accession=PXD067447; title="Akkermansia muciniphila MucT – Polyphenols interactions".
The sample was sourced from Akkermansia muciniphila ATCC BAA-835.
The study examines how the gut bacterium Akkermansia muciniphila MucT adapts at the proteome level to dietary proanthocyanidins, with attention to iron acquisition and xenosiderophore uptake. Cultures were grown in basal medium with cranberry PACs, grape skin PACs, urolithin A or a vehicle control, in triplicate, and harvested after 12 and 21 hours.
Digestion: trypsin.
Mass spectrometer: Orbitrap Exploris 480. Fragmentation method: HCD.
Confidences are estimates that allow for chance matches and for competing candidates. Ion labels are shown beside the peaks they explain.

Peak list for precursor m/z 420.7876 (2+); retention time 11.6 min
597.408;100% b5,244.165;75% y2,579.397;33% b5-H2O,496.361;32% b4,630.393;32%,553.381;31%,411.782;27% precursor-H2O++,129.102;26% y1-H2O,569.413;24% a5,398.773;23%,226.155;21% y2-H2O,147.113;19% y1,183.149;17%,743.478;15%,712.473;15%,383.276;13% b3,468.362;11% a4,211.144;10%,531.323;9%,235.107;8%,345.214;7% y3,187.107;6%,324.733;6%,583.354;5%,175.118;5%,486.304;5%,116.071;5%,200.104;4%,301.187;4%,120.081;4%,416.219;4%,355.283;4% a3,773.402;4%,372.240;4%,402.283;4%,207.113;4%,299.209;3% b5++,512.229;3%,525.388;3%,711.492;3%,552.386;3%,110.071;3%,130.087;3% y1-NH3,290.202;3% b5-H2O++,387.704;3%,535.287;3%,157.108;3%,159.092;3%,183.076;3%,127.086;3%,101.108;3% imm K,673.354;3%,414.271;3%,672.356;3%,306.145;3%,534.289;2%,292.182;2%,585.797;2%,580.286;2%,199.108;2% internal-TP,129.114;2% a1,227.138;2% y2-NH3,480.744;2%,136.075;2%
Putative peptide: RIIITPK
Probability: 98%
Mods: none; Molecular formula: C39H73N11O9; Theoretical neutral mass: 839.5593 Da; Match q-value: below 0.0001; Source protein: HlyD family efflux transporter periplasmic adaptor subunit (Amuc_0694, B2UPZ6); Residues: 366-372; Observed mass: 839.561 Da